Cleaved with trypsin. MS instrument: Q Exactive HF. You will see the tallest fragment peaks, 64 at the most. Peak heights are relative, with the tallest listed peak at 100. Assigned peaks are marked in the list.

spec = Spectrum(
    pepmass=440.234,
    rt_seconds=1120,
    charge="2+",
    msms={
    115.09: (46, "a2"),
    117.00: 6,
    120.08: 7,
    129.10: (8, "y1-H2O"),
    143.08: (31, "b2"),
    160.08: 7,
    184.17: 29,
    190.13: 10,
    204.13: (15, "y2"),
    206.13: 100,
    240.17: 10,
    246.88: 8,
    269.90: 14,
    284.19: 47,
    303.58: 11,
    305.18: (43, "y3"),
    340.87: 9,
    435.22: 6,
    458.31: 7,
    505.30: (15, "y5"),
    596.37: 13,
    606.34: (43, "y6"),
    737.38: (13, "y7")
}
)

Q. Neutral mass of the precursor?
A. Mass (neutral) 878.453 Da, computed as (m/z − 1.00728) × 2.

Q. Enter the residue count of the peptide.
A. Residue count: 9.

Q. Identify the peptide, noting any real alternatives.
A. AAMTSITGK
Chance of being right: 99%

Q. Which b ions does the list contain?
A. b2.

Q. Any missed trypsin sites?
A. None.

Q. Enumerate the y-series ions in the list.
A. y2, y3, y5, y6 and y7.

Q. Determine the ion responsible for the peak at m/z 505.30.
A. m/z 505.30 is due to y5, that is, the last 5 residues (SITGK), charge 1+.